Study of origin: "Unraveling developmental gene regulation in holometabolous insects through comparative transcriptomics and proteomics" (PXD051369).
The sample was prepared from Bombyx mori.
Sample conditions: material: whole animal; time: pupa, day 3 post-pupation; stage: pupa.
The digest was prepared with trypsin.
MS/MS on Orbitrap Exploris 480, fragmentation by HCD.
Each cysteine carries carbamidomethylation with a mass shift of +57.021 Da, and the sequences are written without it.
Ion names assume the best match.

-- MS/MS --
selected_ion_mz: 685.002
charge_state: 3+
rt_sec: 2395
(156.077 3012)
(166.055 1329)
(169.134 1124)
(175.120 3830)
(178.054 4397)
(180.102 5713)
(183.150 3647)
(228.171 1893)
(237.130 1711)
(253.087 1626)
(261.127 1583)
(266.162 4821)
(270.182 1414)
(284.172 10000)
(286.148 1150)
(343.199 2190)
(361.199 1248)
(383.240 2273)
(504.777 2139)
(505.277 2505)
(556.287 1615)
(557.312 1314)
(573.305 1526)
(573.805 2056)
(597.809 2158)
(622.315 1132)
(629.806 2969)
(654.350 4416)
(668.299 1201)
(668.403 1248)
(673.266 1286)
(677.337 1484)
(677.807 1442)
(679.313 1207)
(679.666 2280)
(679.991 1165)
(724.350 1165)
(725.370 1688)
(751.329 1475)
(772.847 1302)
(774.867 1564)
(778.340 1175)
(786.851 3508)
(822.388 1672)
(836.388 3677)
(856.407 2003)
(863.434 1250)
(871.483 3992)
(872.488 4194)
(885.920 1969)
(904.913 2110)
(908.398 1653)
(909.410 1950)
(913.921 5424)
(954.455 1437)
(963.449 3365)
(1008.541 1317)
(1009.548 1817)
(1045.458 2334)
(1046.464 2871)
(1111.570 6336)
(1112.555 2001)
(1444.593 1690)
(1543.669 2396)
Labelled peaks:
ion	m/z
y2	284.17
y3	383.24
y8	871.48
y9	1008.54
y9++	504.78
y10++	573.31
b2	228.17
b3	343.20
b8	908.40
b9	1045.46
y2-H2O	266.16
y16-NH3++	904.91
int(AVV)	270.18
y9++ M+1	505.28
y10++ M+1	573.81
y8 M+1	872.49
b9 M+1	1046.46
Candidate sequences:
* KVDYTADDHHGFNAVVHK 0.90
Calculated mass: 2051.9813 Da; Explained intensity: 32%; Bond coverage: 7 of 17; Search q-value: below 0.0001; Protein match: Putative cuticle protein (BmorCPR83, C0H6S5); Position in protein: 135-152; Measured neutral mass: 2051.984 Da